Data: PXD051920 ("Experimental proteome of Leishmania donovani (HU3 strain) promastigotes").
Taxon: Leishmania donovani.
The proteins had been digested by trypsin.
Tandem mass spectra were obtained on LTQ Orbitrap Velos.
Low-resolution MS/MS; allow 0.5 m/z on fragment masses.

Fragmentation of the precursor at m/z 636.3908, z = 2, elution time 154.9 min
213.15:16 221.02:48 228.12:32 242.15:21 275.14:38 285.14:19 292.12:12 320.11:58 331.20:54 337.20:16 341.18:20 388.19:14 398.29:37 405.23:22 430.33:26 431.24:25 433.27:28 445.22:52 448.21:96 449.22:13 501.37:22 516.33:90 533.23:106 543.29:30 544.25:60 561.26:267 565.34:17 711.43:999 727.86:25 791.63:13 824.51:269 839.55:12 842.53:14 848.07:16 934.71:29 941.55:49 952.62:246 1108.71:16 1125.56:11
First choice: YGVQIPIAVLAK
Est. probability: 0.99
Calculated monoisotopic mass: 1270.7649 Da | Mass error: +1.7 ppm | Backbone bonds with an ion: 7 of 11 | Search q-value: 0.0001 | Protein: Proteasome subunit alpha type (Pa, Q9UAB4) | Location: 102-113 | Organism: Leishmania donovani | Measured neutral mass: 1270.767 Da
Fragment matches:
* 221.02 = b_2
* 292.12 = a_3
* 320.11 = b_3
* 331.20 = y_3
* 430.33 = y_4
* 448.21 = b_4
* 449.22 = b_4 isotope
* 501.37 = y_5
* 533.23 = a_5
* 543.29 = b_5-18
* 544.25 = b_5-17
* 561.26 = b_5
* 711.43 = y_7
* 824.51 = y_8
* 842.53 = b_8
* 941.55 = b_9
* 952.62 = y_9